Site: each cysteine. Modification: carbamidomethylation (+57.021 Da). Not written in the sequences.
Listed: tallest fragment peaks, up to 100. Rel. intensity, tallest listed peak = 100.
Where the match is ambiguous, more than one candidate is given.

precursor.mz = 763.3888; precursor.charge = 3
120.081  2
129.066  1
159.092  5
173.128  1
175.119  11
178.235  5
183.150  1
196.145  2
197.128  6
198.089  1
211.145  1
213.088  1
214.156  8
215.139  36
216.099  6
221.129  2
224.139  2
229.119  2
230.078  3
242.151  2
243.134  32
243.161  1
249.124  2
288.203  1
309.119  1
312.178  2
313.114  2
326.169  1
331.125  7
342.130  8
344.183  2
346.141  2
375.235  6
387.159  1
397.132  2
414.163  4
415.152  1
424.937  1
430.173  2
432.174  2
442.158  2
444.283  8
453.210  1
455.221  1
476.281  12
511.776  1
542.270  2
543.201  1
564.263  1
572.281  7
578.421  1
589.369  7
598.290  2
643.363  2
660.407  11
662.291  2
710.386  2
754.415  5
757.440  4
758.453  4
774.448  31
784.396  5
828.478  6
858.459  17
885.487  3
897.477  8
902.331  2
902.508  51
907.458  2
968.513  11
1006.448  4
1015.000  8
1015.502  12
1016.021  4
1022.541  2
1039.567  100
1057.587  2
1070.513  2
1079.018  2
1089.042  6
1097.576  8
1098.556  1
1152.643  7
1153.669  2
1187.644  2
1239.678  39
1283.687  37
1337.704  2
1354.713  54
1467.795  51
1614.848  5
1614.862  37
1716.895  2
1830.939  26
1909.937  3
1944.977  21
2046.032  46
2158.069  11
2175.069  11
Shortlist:
  IETNDTFLDSIHQNAITSIR - firm
PTMs: none
Molecular formula: C98H158N28O35
Precursor mass error: +0.1 ppm
Matched intensity: 74%
Bond coverage: 19 of 19
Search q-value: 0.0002
Precursor neutral mass: 2287.145 Da
Assignments: 175.12 y1, 288.20 y2, 375.24 y3, 476.28 y4, 589.37 y5, 660.41 y6, 774.45 y7, 902.51 y8, 1039.57 y9, 1152.64 y10, 1239.68 y11, 1354.71 y12, 1467.80 y13, 1614.86 y14, 858.46 y15++, 1830.94 y16, 1944.98 y17, 2046.03 y18, 2175.07 y19, 243.13 b2, 344.18 b3, 885.49 y8-NH3, 1022.54 y9-NH3, 511.78 y9-NH3++, 907.46 y16-NH3++, 1015.00 y18-NH3++, 326.17 b3-H2O, 215.14 a2, 198.09 internal TN-H2O, 216.10 internal TN, 221.13 internal TF-CO, 229.12 internal LD, 230.08 internal ND, 249.12 internal TF, 313.11 internal TND-H2O, 331.13 internal TND, 432.17 internal TNDT, 453.21 internal DSIH, 120.08 Imm-F, 1015.50 y18-NH3++ isotope

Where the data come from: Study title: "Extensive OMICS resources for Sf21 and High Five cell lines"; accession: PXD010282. Organisms in this study: Spodoptera frugiperda and Trichoplusia ni. The digesting enzyme was trypsin. Fragment m/z values are singly charged equivalents where a charge could be assigned, and as recorded otherwise.